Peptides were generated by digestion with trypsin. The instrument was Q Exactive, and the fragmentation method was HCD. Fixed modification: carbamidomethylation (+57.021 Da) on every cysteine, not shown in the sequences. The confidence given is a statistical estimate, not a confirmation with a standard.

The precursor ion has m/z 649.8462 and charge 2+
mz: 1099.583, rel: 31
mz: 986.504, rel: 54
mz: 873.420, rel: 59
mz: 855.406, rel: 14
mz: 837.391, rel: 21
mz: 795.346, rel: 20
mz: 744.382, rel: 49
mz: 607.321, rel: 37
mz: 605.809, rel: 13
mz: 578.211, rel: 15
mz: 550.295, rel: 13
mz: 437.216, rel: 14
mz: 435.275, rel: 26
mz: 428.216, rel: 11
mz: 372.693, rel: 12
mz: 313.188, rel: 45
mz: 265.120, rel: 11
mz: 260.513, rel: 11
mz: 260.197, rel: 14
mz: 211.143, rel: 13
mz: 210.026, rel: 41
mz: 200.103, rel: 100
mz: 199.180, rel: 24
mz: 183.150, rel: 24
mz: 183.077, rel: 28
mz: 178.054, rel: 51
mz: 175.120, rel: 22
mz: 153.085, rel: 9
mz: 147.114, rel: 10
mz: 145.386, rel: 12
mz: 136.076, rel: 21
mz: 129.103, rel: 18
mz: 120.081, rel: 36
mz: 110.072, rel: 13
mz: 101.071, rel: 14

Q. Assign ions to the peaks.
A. 175.120 y1 +R | 435.275 y3 +LF | 550.295 y4 +D | 607.321 y5 +G | 744.382 y6 +H | 372.693 y6++ | 873.420 y7 +E | 437.216 y7++ | 986.504 y8 +L | 1099.583 y9 +L | 200.103 b2 +AQ | 313.188 b3 +L | 855.406 y7-H2O | 605.809 y10-NH3++ | 183.077 b2-NH3 | 101.071 Imm-Q | 110.072 Imm-H | 120.081 Imm-F

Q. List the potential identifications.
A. AQLLEHGDLFR (99%)

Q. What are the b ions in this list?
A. b2 and b3.

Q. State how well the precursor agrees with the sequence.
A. The error is 0.0 ppm, given a calculated m/z of 649.8462.

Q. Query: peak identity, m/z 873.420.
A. m/z 873.420 is labelled y7, which refers to the last 7 residues (EHGDLFR), charge 1+.